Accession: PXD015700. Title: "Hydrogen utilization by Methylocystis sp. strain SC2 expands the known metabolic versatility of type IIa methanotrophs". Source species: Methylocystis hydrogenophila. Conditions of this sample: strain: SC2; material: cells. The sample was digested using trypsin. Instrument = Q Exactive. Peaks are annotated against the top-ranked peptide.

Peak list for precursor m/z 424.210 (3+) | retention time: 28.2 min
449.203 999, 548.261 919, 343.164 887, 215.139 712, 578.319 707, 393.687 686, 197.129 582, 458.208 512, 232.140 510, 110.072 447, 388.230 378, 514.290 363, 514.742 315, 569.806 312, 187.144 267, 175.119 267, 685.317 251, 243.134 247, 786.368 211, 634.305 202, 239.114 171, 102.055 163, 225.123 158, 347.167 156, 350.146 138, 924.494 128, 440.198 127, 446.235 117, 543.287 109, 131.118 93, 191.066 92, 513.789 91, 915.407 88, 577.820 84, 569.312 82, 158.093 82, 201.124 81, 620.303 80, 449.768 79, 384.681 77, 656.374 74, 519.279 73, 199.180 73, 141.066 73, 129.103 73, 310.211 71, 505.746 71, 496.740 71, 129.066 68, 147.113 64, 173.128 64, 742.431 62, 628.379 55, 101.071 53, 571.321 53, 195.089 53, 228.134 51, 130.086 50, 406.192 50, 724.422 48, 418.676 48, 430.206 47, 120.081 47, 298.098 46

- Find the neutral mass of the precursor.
  First m/z − 1.00728, then × 3: 1269.608 Da.

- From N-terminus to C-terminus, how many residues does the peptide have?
  The peptide is 11 residues long.

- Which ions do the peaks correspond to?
  a1	102.055
H immonium	110.072
y1-NH3	158.093
y1	175.119
a2	215.139
b2-H2O	225.123
TH internal	239.114
b2	243.134
HC[Carbamidomethyl] internal	298.098
y6^2	343.164
y7-H2O^2	384.681
y4	388.230
y7^2	393.687
y8-H2O^2	449.203
y8^2	458.208
y9-H2O^2	505.746
y5	548.261
y6	685.317
y7	786.368
y8	915.407

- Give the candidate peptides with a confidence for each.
  ELIETHC[Carbamidomethyl]GGVR - 99%

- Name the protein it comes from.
  NADH-quinone oxidoreductase subunit F (nuoF, A0ABX6EIA7, Methylocystis rosea), residues 265 to 275.

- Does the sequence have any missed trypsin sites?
  None.